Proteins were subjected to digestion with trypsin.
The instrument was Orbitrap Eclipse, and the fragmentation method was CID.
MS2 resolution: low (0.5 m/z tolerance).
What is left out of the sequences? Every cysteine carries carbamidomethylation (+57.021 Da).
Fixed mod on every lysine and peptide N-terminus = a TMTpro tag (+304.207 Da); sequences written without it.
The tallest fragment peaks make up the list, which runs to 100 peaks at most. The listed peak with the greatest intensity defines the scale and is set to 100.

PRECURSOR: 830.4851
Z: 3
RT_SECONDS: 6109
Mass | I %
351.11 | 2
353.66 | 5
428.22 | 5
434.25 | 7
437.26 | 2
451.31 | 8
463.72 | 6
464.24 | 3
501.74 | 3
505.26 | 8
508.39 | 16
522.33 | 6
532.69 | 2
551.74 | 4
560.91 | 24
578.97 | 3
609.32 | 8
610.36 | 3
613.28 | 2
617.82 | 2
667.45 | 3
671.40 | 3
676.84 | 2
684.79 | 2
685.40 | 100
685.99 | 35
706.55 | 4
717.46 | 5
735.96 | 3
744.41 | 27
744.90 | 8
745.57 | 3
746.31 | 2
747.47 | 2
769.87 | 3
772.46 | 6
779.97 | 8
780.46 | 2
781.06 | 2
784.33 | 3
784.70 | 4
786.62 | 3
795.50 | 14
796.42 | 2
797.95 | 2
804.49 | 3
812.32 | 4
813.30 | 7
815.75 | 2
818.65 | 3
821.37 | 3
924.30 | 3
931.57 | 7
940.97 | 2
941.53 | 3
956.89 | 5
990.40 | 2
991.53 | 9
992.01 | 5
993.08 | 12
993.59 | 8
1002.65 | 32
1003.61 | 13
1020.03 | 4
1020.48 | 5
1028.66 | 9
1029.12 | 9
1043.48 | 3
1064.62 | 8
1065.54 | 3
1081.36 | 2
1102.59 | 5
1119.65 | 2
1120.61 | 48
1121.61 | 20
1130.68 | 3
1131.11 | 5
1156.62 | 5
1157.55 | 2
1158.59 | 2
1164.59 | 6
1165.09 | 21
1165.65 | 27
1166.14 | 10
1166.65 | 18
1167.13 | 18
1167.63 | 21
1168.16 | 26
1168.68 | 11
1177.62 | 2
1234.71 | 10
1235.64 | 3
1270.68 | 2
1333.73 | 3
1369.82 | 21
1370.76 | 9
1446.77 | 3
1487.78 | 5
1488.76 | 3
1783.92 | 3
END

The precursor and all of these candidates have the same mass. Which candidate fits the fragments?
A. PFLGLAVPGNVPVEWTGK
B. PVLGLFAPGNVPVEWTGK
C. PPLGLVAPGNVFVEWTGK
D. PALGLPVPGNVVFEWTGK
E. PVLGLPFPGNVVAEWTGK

B fits best. Matched fragment ions of the b and y series: 16 for A, 20 for B, 7 for C, 7 for D and 10 for E.

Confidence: confident
Ion assignments: y1 451.31, y2 508.39, y3 609.32, y4 795.50, y7 1120.61, y7^2 560.91, y9 1333.73, y9^2 667.45, y11 1487.78, y11^2 744.41, y12^2 779.97, b4 671.40, b6 931.57, b7 1002.65, b9 1156.62, b9^2 578.97, b10 1270.68, b11 1369.82, b11^2 685.40, b16^2 991.53, b17^2 1020.03, y7-H2O 1102.59, y4 isotope 796.42, b7 isotope 1003.61, y7 isotope 1121.61, b9 isotope 1157.55, b11 isotope 1370.76, y11 isotope 1488.76